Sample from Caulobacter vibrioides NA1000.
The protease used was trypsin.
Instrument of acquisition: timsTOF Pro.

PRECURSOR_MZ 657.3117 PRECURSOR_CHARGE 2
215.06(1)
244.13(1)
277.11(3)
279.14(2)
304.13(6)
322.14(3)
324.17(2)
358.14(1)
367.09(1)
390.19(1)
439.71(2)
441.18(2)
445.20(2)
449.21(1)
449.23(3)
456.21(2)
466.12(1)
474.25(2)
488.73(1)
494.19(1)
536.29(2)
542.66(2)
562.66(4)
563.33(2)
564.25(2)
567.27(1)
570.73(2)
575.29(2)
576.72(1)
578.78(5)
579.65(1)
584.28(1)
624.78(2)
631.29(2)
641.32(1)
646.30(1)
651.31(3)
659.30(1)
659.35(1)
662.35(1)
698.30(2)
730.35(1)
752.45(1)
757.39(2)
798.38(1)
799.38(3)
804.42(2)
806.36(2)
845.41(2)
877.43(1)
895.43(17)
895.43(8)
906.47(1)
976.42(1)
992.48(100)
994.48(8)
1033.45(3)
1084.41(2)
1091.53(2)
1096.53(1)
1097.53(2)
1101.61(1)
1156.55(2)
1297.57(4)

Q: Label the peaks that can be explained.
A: 390.19 is y3 | 651.31 is y5 | 798.38 is y6 | 895.43 is y7 | 992.48 is y8 | 322.14 is b3 | 244.13 is y2-H2O | 877.43 is y7-H2O | 439.71 is y7-NH3 2+ | 304.13 is b3-H2O

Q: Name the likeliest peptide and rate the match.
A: GTYPPFNFQDK
Confidence: confident, 99%